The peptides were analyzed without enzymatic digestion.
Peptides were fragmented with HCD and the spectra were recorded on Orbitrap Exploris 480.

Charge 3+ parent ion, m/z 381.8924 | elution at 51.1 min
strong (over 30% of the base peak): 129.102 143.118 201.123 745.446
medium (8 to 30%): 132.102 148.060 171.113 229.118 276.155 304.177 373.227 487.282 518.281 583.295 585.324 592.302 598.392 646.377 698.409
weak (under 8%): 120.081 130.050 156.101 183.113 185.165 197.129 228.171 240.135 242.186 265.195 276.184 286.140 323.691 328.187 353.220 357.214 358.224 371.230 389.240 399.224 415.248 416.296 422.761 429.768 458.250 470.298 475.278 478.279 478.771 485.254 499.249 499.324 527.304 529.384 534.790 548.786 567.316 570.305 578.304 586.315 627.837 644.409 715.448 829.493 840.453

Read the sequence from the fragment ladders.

The precursor appears at m/z 381.8924 with charge 3+; its neutral mass is 1142.655 Da.

y series, read from the C-terminus, starting from water plus a proton (19.018):
y1 148.060: +129.042 = E
y2 276.155: +128.095 = K
y3 389.240: +113.085 = L/I
y4 518.281: +129.041 = E
y5 646.377: +128.096 = K
y6 745.446: +99.069 = V
What remains between the final y ion and the whole peptide (MH+)? 398.22 = an open gap

b series, reading in from the N-terminus, initial value a proton (1.007):
b2 171.113: +170.106 = possibly A + V, or G + L/I
b3 286.140: +115.027 = D
b4 399.224: +113.084 = L/I

Putting the steps together: <170.106>DLVKELKE. This is not a full sequence. I and L are not distinguished.

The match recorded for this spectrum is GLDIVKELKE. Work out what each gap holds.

Gap 170.106 -> GL (170.106)
Peptide mass: 1142.655 Da (calculated).

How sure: almost certain, 99%
Identified fragments:
- y(1)-H2O, 130.05
- a(2), 143.12
- y(1), 148.06
- b(2), 171.11
- int(LD-CO), 201.12
- int(VK), 228.17
- int(LD), 229.12
- int(LK), 242.19
- y(2), 276.16
- b(3), 286.14
- y(5)++, 323.69
- int(DIV), 328.19
- int(VKE), 357.21
- y(3)-H2O, 371.23
- y(6)++, 373.23
- y(3), 389.24
- b(4), 399.22
- y(7)++, 429.77
- int(IVKE), 470.30
- y(8)-H2O++, 478.28
- y(8)-NH3++, 478.77
- y(8)++, 487.28
- int(KELK), 499.32
- y(4), 518.28
- y(5), 646.38
- y(6), 745.45
Apparently also in the isolation window: RFPGQLNADLRKL (4+), giving y(1) 132.10, b(2) 304.18, y(3) 416.30, b(4) 458.25, y(4) 529.38, y(5) 644.41, y(6) 715.45, y(7) 829.49